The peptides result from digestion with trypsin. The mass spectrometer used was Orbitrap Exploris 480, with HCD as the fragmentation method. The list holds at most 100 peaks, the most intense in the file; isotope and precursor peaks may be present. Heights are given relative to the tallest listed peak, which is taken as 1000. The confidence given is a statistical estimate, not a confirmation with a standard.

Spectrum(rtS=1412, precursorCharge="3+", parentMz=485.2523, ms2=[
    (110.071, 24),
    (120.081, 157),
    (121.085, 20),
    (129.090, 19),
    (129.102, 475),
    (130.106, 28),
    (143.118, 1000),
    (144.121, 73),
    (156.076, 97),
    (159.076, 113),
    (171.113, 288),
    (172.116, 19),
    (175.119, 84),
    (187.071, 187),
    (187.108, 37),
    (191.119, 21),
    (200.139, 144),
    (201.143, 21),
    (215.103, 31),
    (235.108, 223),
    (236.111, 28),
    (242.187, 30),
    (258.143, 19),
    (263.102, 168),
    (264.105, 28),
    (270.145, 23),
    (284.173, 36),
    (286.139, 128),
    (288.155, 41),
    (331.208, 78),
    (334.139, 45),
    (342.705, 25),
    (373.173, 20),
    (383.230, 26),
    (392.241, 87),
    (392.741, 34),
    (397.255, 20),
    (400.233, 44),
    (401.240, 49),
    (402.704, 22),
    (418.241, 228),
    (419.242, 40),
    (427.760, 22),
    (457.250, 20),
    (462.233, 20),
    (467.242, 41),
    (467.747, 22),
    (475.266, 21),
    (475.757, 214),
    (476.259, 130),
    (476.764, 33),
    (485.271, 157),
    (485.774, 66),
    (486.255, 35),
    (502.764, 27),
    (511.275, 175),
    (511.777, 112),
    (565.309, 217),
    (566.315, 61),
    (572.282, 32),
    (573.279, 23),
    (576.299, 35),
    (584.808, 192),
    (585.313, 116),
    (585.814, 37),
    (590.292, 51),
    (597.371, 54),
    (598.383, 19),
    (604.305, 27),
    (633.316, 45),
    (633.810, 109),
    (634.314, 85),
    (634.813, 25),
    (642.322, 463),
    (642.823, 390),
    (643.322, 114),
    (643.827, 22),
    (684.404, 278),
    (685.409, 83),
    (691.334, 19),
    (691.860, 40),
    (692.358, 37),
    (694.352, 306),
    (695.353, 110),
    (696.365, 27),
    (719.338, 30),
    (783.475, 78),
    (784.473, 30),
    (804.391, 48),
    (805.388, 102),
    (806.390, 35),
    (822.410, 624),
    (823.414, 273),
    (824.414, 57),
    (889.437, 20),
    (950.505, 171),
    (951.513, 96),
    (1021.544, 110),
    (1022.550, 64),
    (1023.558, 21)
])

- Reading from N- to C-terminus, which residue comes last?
  Arginine (R).

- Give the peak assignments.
  175.12: y1 +R, 331.21: y3 +GV, 418.24: y4 +S, 565.31: y5 +F, 694.35: y6 +E, 822.41: y7 +Q, 950.51: y8 +K, 475.76: y8 2+, 1021.54: y9 +A, 511.28: y9 2+, 584.81: y10 2+ +F, 642.32: y11 2+ +D, 691.86: y12 2+ +V, 171.11: b2 +AV, 286.14: b3 +D, 889.44: b8, 400.23: y4-H2O, 805.39: y7-NH3, 402.70: y7-H2O 2+, 467.24: y8-NH3 2+, 502.76: y9-NH3 2+, 576.30: y10-NH3 2+, 633.32: y11-H2O 2+, 633.81: y11-NH3 2+, 143.12: a2, 258.14: a3, 187.11: VD-CO internal, 200.14: AK internal, 215.10: VD internal, 235.11: FS internal, 263.10: DF internal, 334.14: DFA internal, 462.23: DFAK internal, 475.27: FAKQ internal, 120.08: imm. F, 121.09: imm. F iso1, 144.12: a2 iso1, 172.12: b2 iso1, 201.14: AK internal iso1, 236.11: FS internal iso1, 264.11: DF internal iso1, 419.24: y4 iso1, 467.75: y8-NH3 2+ iso1, 476.26: y8 2+ iso1, 476.76: y8 2+ iso2, 511.78: y9 2+ iso1, 566.32: y5 iso1, 585.31: y10 2+ iso1, 585.81: y10 2+ iso2, 634.31: y11-NH3 2+ iso1, 634.81: y11-NH3 2+ iso2, 642.82: y11 2+ iso1, 643.32: y11 2+ iso2, 643.83: y11 2+ iso3, 692.36: y12 2+ iso1, 695.35: y6 iso1, 806.39: y7-NH3 iso1, 823.41: y7 iso1, 824.41: y7 iso2, 951.51: y8 iso1, 1022.55: y9 iso1, 1023.56: y9 iso2

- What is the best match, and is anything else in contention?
  AVDFAKQEFSGVR
Match confidence: 0.99
Apparently also in the isolation window: DAVSSLLKH (2+), giving 156.08: y1, 187.07: b2, 284.17: y2, 373.17: b4, 397.26: y3, 597.37: y5, 684.40: y6, 783.48: y7